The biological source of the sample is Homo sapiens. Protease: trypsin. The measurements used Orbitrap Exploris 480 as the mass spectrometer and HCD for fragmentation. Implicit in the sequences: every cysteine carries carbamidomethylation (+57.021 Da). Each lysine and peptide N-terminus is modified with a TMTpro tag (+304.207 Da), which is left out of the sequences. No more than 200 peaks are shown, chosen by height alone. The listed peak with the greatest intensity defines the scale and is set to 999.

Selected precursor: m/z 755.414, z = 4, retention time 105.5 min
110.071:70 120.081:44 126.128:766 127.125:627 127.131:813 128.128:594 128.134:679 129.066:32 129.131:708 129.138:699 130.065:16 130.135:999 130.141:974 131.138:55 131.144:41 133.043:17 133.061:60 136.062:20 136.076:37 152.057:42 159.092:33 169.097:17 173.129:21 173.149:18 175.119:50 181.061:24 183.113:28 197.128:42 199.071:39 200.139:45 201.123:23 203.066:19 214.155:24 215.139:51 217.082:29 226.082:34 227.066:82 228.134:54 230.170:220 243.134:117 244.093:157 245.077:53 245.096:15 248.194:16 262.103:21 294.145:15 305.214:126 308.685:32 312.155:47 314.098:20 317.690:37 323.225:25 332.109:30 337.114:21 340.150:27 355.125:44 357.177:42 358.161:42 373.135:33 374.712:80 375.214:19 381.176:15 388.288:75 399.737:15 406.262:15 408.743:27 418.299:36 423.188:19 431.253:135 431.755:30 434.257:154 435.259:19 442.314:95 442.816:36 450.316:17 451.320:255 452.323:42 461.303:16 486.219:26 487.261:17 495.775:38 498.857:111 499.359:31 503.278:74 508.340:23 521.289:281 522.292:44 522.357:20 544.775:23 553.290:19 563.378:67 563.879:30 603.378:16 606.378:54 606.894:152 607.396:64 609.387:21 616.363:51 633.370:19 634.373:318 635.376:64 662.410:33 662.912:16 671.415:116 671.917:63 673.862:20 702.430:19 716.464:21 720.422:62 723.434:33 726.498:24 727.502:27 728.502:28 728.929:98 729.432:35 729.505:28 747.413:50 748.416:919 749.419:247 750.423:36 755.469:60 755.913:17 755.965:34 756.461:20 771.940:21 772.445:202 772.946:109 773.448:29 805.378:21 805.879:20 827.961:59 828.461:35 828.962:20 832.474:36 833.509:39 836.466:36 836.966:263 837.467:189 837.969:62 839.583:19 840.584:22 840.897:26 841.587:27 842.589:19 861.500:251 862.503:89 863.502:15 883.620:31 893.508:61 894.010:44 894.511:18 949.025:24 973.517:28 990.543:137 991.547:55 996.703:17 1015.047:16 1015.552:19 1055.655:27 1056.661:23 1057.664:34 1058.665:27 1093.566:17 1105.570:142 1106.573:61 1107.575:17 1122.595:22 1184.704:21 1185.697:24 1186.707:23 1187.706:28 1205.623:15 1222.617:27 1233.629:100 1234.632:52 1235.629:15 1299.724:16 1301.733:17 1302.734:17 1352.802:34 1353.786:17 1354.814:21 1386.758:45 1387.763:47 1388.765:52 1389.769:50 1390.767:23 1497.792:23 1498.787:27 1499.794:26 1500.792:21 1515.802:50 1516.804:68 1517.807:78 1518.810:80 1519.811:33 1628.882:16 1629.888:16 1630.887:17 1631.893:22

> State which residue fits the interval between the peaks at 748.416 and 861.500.
They sit 113.084 apart, and that matches leucine or isoleucine (L/I) (residue mass 113.084).

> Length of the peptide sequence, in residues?
Peptide length = 18 residues.

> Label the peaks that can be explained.
| m/z | ion |
|---|---|
| 451.320 | y1 +K |
| 883.620 | y2 +K |
| 442.314 | y2 2+ |
| 996.703 | y3 +L |
| 498.857 | y3 2+ |
| 563.378 | y4 2+ +E |
| 606.894 | y5 2+ +S |
| 671.415 | y6 2+ +E |
| 728.929 | y7 2+ +D |
| 772.445 | y8 2+ +S |
| 836.966 | y9 2+ +E |
| 893.508 | y10 2+ +I |
| 1015.047 | y12 2+ +DQ |
| 434.257 | b1 +E |
| 521.289 | b2 +S |
| 634.373 | b3 +L |
| 748.416 | b4 +N |
| 861.500 | b5 +L |
| 990.543 | b6 +E |
| 1105.570 | b7 +D |
| 1233.629 | b8 +Q |
| 662.410 | y6-H2O 2+ |
| 720.422 | y7-NH3 2+ |
| 827.961 | y9-H2O 2+ |
| 949.025 | y11-NH3 2+ |
| 503.278 | b2-H2O |
| 616.363 | b3-H2O |
| 973.517 | b6-NH3 |
| 406.262 | a1 |
| 606.378 | a3 |
| 833.509 | a5 |
| 173.129 | int. SL-CO |
| 183.113 | int. SL-H2O |
| 199.071 | int. ES-H2O |
| 200.139 | int. LN-CO |
| 201.123 | int. SL |
| 203.066 | int. SD |
| 215.139 | int. LE-CO |
| 217.082 | int. ES |
| 227.066 | int. ED-H2O |
| 228.134 | int. LN |
| 243.134 | int. LE |
| 244.093 | int. DQ |
| 245.077 | int. ED |
| 314.098 | int. ESD-H2O |
| 332.109 | int. ESD |
| 340.150 | int. LED-H2O |
| 355.125 | int. EDQ-H2O |
| 357.177 | int. NLE |
| 358.161 | int. LED |
| 373.135 | int. EDQ |
| 486.219 | int. LEDQ |
| 305.214 | tag ion |
| 126.128 | tag reporter |
| 127.125 | tag reporter |
| 127.131 | tag reporter |
| 128.128 | tag reporter |
| 128.134 | tag reporter |
| 129.131 | tag reporter |
| 129.138 | tag reporter |
| 130.135 | tag reporter |
| 130.141 | tag reporter |
| 131.138 | tag reporter |
| 131.144 | tag reporter |
| 245.096 | int. DQ M+1 |
| 435.259 | b1 M+1 |
| 442.816 | y2 2+ M+1 |
| 452.323 | y1 M+1 |
| 499.359 | y3 2+ M+1 |
| 522.292 | b2 M+1 |
| 563.879 | y4 2+ M+1 |
| 607.396 | y5 2+ M+1 |
| 635.376 | b3 M+1 |
| 662.912 | y6-H2O 2+ M+1 |
| 671.917 | y6 2+ M+1 |
| 729.432 | y7 2+ M+1 |
| 749.419 | b4 M+1 |
| 750.423 | b4 M+2 |
| 772.946 | y8 2+ M+1 |
| 773.448 | y8 2+ M+2 |
| 828.461 | y9-H2O 2+ M+1 |
| 828.962 | y9-H2O 2+ M+2 |
| 837.467 | y9 2+ M+1 |
| 837.969 | y9 2+ M+2 |
| 862.503 | b5 M+1 |
| 863.502 | b5 M+2 |
| 894.010 | y10 2+ M+1 |
| 894.511 | y10 2+ M+2 |
| 991.547 | b6 M+1 |
| 1015.552 | y12 2+ M+1 |
| 1106.573 | b7 M+1 |
| 1107.575 | b7 M+2 |
| 1234.632 | b8 M+1 |
| 1235.629 | b8 M+2 |

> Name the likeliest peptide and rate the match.
ESLNLEDQIESDESELKK
ID confidence: 99%
Other contenders: -

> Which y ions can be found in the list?
y1, y2, y3, y4, y5, y6, y7, y8, y9, y10 and y12.